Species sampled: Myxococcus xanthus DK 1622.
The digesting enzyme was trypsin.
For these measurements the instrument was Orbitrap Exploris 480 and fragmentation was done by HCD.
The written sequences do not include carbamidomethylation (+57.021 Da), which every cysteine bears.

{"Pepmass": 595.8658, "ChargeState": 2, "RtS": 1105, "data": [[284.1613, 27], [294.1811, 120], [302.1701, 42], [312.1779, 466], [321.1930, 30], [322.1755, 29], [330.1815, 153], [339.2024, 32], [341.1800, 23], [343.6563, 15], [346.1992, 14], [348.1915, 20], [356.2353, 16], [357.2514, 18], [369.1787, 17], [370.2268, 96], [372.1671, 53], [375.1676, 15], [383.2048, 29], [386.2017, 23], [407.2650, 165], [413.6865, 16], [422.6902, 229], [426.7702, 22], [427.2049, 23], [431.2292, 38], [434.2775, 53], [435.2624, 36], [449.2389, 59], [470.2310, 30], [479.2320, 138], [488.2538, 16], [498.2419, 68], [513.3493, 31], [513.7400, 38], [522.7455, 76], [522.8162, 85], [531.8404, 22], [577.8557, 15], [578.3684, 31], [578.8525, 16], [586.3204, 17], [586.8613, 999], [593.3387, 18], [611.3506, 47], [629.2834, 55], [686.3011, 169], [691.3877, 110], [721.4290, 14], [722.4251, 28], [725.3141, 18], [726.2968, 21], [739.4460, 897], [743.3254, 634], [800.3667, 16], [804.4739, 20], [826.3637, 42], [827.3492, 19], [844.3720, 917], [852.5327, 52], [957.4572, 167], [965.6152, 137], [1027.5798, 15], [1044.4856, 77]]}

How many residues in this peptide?
It has 10 residues.

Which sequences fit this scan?
1. QPLIPERPIK, probability 99%

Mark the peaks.
b3-H2O: 321.1930
b3-NH3: 322.1755
b3: 339.2024
y3: 357.2514
y6(2+): 370.2268
int(PER): 383.2048
y7(2+): 426.7702
b4-H2O: 434.2775
b4-NH3: 435.2624
y4: 513.3493
b9(2+): 522.8162
y9(2+): 531.8404
parent-H2O(2+): 586.8613
int(PERPI): 593.3387
y6-H2O: 721.4290
y6-NH3: 722.4251
y6: 739.4460
y7: 852.5327
y8: 965.6152
b9-NH3: 1027.5798
Looks chimeric with: FSITGGMADHR (2+), giving y2 312.1779, b3 348.1915, y3 427.2049, b4 449.2389, y4 498.2419, y5 629.2834, y6 686.3011, y7 743.3254, y8 844.3720, y9 957.4572, y10 1044.4856